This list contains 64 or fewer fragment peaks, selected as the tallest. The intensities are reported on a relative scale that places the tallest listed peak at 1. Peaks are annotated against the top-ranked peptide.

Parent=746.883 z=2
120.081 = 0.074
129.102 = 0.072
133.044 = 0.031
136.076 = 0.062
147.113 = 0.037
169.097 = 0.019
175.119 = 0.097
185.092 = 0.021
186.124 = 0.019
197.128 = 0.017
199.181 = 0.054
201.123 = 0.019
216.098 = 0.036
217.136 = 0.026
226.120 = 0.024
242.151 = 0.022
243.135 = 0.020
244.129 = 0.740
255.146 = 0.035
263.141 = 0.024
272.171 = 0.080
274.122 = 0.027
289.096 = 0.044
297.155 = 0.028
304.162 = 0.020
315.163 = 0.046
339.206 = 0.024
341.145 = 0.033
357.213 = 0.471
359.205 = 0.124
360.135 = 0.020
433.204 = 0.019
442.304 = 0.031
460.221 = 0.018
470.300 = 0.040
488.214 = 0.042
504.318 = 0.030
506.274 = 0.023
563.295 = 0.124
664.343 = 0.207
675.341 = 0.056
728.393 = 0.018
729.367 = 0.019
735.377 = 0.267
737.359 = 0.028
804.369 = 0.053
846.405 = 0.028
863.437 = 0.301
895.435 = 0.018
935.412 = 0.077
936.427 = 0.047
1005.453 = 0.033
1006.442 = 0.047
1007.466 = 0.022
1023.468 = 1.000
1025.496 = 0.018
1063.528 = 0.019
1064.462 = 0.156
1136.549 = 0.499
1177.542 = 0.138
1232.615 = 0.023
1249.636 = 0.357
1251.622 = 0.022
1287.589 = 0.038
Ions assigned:
- 120.08: imm. F
- 133.04: imm. C(cam)
- 175.12: y1
- 185.09: int SP
- 226.12: b2-18
- 244.13: b2
- 255.15: y2-17
- 272.17: y2
- 274.12: int IC[Carbamidomethyl]
- 289.10: int C[Carbamidomethyl]Q
- 339.21: b3-18
- 357.21: b3
- 359.21: y3
- 360.14: int C[Carbamidomethyl]QA
- 442.30: a4
- 470.30: b4
- 506.27: y4
- 563.30: y5
- 664.34: y6
- 735.38: y7
- 846.41: y8-17
- 863.44: y8
- 1005.45: y9-18
- 1006.44: y9-17
- 1023.47: y9
- 1136.55: y10
- 1232.62: y11-17
- 1249.64: y11
Candidates: {"SK[Formyl]LIC[Carbamidomethyl]QATGFSPR": "90%"}
Theoretical neutral mass: 1491.7504 Da
Observed mass: 1491.751 Da

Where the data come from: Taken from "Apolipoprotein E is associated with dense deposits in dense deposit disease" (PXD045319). Sample from Homo sapiens. Sample conditions: material: laser-microdissected glomeruli (FFPE kidney biopsy). Digestion of the proteins employed trypsin.